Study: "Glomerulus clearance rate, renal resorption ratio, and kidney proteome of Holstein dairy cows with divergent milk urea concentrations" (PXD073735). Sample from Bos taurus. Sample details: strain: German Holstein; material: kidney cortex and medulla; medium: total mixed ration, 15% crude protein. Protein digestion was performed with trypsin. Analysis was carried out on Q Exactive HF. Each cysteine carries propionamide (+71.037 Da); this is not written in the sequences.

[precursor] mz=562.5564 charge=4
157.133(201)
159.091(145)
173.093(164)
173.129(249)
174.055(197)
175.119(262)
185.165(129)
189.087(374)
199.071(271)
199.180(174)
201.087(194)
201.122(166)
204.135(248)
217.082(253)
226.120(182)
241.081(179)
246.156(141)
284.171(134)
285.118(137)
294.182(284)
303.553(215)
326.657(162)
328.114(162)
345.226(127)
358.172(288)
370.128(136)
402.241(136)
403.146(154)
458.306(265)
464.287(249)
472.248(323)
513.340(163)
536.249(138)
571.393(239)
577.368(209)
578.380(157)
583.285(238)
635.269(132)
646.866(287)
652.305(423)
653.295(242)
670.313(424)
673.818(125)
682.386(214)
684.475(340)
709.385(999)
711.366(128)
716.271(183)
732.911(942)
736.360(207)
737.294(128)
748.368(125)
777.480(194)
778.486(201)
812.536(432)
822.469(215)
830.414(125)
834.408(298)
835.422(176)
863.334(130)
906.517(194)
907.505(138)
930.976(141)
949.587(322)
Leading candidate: KNDPQSITADDLHQLLIVAR
Assignment confidence: 0.99
PTMs: none
Molecular formula: C97H163N29O32
Theoretical neutral mass: 2246.2019 Da
Error: -2.4 ppm
Intensity explained: 39%
Cleavages seen: 14 of 19
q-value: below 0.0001
From protein: Mini-chromosome maintenance complex-binding protein (MCMBP, A5PJM5)
Residues: 582-601
Taxon: Bos taurus
Observed mass: 2246.196 Da
Order not fixed by the main ion series: K1-D3, P4-Q5, D10-L12
Peak assignments: 175.119 (y1), 226.120 (b2-NH3), 246.156 (y2), 326.657 (b6-H2O(2+)), 345.226 (y3), 358.172 (b3), 403.146 (internal TADD), 458.306 (y4), 571.393 (y5), 583.285 (b5), 646.866 (y11(2+)), 652.305 (b6-H2O), 653.295 (b6-NH3), 670.313 (b6), 682.386 (y12(2+)), 684.475 (y6), 732.911 (y13(2+)), 812.536 (y7), 830.414 (b15-NH3(2+)), 949.587 (y8)